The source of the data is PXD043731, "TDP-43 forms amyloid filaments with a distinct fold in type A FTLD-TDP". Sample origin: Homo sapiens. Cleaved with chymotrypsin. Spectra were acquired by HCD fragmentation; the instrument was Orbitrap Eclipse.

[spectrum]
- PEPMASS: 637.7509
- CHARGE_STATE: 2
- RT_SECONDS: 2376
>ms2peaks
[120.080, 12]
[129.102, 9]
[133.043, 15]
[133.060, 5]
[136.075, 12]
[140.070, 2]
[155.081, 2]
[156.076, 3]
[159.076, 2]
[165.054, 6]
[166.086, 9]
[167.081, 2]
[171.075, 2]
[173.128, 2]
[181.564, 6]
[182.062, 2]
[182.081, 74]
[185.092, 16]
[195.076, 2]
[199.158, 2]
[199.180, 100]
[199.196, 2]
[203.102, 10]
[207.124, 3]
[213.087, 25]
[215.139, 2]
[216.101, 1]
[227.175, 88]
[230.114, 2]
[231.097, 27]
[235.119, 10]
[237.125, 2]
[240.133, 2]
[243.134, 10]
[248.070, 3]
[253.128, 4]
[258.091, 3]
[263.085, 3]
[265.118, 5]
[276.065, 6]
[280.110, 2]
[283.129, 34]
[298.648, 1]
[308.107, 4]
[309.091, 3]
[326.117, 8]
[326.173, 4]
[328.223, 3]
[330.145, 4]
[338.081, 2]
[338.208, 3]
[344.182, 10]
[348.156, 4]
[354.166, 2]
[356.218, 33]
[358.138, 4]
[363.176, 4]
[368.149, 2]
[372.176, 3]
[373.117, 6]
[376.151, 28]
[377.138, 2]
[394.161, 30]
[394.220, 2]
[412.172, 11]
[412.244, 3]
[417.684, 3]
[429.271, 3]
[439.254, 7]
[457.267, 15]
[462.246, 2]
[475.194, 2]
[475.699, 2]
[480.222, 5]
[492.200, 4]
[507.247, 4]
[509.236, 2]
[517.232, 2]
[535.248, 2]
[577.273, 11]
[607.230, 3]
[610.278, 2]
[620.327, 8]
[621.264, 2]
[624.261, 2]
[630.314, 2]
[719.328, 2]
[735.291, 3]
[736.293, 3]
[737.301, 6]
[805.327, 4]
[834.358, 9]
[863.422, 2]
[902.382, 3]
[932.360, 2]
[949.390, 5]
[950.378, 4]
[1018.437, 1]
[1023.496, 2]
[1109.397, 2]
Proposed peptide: DPC[Carbamidomethyl]PHQVDC[Carbamidomethyl]F
How sure: 99%
Alternative assignments: none found
Calculated monoisotopic mass: 1273.4856 Da
Precursor error: +1.3 ppm
Intensity explained: 20%
Taxon: Homo sapiens
Peptide ends: one end was not made by the enzyme
Peak annotations:
166.086 y1
326.117 y2
805.327 y6
902.382 y7
213.087 b2
373.117 b3
607.230 b5
735.291 b6
368.149 b6^2+
834.358 b7
417.684 b7^2+
949.390 b8
475.194 b8^2+
1109.397 b9
308.107 y2-18
394.161 y6-18^2+
195.076 b2-18
932.360 b8-17
185.092 a2
120.080 imm. F
133.043 imm. C(cam)
475.699 b8^2+ M+1